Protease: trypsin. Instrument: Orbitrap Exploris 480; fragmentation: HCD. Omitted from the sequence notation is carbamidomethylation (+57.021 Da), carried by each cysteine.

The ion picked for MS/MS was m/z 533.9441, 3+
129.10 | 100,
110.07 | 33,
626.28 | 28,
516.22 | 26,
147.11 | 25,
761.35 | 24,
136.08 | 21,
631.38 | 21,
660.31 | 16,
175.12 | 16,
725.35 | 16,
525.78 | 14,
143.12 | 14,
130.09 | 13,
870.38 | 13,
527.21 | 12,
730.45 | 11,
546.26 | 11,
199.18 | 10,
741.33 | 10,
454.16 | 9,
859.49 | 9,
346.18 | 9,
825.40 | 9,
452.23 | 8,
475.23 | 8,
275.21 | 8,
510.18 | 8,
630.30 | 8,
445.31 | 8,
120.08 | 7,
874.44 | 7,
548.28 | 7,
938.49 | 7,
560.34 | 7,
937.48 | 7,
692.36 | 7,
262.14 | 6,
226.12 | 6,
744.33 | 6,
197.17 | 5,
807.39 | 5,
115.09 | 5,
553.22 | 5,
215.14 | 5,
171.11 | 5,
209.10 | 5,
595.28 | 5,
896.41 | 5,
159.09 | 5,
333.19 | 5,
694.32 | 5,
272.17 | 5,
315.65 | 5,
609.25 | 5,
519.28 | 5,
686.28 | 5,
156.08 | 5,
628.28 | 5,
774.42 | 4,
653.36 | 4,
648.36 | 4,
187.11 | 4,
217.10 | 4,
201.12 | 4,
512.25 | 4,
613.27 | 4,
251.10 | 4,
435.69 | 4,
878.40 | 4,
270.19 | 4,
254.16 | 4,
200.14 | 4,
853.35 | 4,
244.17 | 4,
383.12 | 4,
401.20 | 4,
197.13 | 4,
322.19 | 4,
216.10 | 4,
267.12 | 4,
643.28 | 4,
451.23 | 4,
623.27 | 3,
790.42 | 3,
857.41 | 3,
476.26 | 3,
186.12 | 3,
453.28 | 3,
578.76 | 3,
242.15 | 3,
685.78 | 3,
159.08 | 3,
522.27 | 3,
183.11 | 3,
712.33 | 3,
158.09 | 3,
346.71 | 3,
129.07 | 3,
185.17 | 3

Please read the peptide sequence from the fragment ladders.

The precursor appears at m/z 533.9441 with charge 3+; its neutral mass is 1598.810 Da.

y ions: C-terminus first, starting mass water plus a proton (19.018):
y1 147.11: +128.09 = K
y2 275.21: +128.10 = K
y4 445.31: +170.10 = perhaps A + V, or G + L/I (order unknown)
y5 560.34: +115.03 = D
y6 631.38: +71.04 = A
y7 730.45: +99.07 = V
y8 859.49: +129.04 = E
MH+ exceeds the last y ion by 740.33, corresponding to a gap, not read here

b series, read from the N-terminus, beginning at a proton (1.007):
b2 254.16: +253.15 = perhaps P + R (order unknown)
b3 401.20: +147.04 = M(+15.99)
b4 516.22: +115.02 = D
b5 613.27: +97.05 = P
b6 741.33: +128.06 = Q
b7 870.38: +129.05 = E

Together the steps give [gap 253.15]M[Oxidation]DPQEVAD[gap 170.10]KK, with each open stretch written as its mass.

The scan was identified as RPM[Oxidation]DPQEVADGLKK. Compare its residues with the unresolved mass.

253.15 = RP (calculated 253.154)
170.10 = GL (calculated 170.106)
The peptide's calculated mass is 1598.809 Da.

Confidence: high, 99%
Peak identities: 147.11 is y1, 275.21 is y2, 445.31 is y4, 560.34 is y5, 631.38 is y6, 730.45 is y7, 859.49 is y8, 254.16 is b2, 401.20 is b3, 516.22 is b4, 613.27 is b5, 741.33 is b6, 870.38 is b7, 435.69 is b7^2+, 129.10 is y1-H2O, 130.09 is y1-NH3, 452.23 is b4-CH4SO, 853.35 is b7-NH3